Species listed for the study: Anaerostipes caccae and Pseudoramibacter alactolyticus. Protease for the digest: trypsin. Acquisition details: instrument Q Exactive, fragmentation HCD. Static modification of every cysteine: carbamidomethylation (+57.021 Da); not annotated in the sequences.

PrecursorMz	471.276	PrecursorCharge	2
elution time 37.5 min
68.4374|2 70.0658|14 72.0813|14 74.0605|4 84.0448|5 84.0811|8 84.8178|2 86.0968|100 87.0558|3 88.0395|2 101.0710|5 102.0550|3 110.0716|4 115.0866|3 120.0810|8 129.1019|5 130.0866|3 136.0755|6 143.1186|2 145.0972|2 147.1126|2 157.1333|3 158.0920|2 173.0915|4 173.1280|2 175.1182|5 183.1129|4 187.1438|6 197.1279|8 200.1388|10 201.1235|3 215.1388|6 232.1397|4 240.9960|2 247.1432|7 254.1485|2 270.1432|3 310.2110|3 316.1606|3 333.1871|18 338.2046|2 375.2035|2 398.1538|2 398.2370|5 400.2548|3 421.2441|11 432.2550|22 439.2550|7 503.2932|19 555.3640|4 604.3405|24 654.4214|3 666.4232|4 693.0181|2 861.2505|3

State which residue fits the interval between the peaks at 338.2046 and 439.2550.
A gap of 101.0504 fits threonine (T), residue mass 101.0477.

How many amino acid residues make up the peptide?
9 amino acid residues.

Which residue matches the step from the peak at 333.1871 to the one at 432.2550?
gap=99.0679; residue=valine (V); residue mass=99.0684

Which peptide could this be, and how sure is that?
1) [Gln->pyro-Glu]-QLITAVTGR | almost certain, 99%

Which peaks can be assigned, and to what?
175.12: y1+, 232.14: y2+, 333.19: y3+, 432.26: y4+, 503.29: y5+, 604.34: y6+, 338.20: b3+, 439.26: b4+, 158.09: y1-NH3+, 316.16: y3-NH3+, 421.24: b4-H2O+, 84.04: a1+, 197.13: a2+, 310.21: a3+, 145.10: int TA-CO, 173.09: int TA, 173.13: int VT-CO, 183.11: int VT-H2O, 187.14: int IT-CO, 201.12: int VT, 215.14: int IT, 72.08: imm. V, 74.06: imm. T, 86.10: imm. L/I, 101.07: imm. Q

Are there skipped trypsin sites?
No missed sites.

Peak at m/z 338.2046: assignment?
m/z 338.2046 is identified as b3+, representing the first 3 residues (QLI), charge 1+.

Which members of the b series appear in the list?
b3 and b4.